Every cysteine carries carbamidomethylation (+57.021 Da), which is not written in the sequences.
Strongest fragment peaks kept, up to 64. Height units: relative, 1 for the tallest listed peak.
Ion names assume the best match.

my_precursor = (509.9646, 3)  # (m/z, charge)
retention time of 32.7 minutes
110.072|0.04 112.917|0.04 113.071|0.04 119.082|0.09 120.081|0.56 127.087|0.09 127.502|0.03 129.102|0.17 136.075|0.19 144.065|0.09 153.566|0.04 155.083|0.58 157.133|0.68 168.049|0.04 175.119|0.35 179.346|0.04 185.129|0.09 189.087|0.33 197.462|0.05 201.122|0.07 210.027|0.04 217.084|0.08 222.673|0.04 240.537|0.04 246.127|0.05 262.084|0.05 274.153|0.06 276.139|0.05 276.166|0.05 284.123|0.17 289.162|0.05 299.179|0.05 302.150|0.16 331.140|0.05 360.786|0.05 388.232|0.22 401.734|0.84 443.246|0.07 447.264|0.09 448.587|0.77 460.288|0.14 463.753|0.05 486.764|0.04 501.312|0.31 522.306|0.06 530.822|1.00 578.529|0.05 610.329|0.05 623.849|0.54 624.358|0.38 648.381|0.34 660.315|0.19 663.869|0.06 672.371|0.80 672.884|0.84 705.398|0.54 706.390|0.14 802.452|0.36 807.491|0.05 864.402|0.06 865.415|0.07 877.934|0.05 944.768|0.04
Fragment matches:
y1 175.12
y2 276.17
y4 460.29
y5²⁺ 299.18
y7 807.49
y9²⁺ 530.82
y11²⁺ 623.85
y12²⁺ 672.37
y12³⁺ 448.59
b2 185.13
y9-NH3²⁺ 522.31
y12-NH3²⁺ 663.87
a2 157.13
internal-PGE 284.12
immonium H 110.07
Proposed sequence: ALPGEPRPLHALTR
Posterior probability: 0.99
PTMs: none | Chemical formula: C68H114N22O18 | Calculated monoisotopic mass: 1526.8681 Da | Share of listed intensity explained: 38% | Bond coverage: 8 of 13 | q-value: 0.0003 | Species: Rattus norvegicus

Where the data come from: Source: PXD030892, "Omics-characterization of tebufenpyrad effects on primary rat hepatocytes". The specimen is from Rattus norvegicus. Experimental condition: treatment: vehicle (DMSO); dose: 0 µM (1% DMSO); time: 24 h. Proteolytic enzyme: trypsin. MS used: Q Exactive.